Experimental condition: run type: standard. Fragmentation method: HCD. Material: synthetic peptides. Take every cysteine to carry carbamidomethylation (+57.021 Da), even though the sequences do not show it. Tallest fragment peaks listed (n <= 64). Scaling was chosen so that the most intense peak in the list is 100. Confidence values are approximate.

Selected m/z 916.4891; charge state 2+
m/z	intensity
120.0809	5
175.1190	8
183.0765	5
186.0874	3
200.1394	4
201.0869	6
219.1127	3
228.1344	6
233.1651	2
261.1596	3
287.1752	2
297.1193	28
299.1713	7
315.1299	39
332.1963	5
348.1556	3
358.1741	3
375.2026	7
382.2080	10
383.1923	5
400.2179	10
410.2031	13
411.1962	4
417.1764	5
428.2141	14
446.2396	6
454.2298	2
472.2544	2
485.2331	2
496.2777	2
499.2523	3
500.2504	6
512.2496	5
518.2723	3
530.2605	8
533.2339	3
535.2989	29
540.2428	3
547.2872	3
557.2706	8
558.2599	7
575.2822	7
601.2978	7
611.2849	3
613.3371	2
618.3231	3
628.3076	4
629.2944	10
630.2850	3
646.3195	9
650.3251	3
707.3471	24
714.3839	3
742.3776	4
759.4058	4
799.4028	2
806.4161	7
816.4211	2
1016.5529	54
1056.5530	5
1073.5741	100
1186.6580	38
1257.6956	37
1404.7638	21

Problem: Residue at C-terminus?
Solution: R, arginine.

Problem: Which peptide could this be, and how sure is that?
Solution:
1. EANLFALGPLVGDNFVR [99%]

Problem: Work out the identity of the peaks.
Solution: immonium F (120.0809), y1 (175.1190), b2-H2O (183.0765), int(AN) (186.0874), int(NL-CO) (200.1394), b2 (201.0869), int(FA) (219.1127), int(NL) (228.1344), int(LF-CO) (233.1651), int(LF) (261.1596), b3-H2O (297.1193), int(ANL) (299.1713), b3 (315.1299), int(LFA) (332.1963), int(NLF) (375.2026), a4 (400.2179), b4-H2O (410.2031), b4 (428.2141), int(ANLF) (446.2396), y4-NH3 (518.2723), y4 (535.2989), a5 (547.2872), b5-H2O (557.2706), b5-NH3 (558.2599), b5 (575.2822), a6 (618.3231), b6-H2O (628.3076), b6-NH3 (629.2944), b6 (646.3195), y5 (650.3251), y6 (707.3471), b7-NH3 (742.3776), b7 (759.4058), b8-NH3 (799.4028), y7 (806.4161), b8 (816.4211), y9 (1016.5529), y10-NH3 (1056.5530), y10 (1073.5741), y11 (1186.6580), y12 (1257.6956), y13 (1404.7638)

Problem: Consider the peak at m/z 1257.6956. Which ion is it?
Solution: That's y12 at m/z 1257.6956, in other words the last 12 residues (ALGPLVGDNFVR), charge 1+.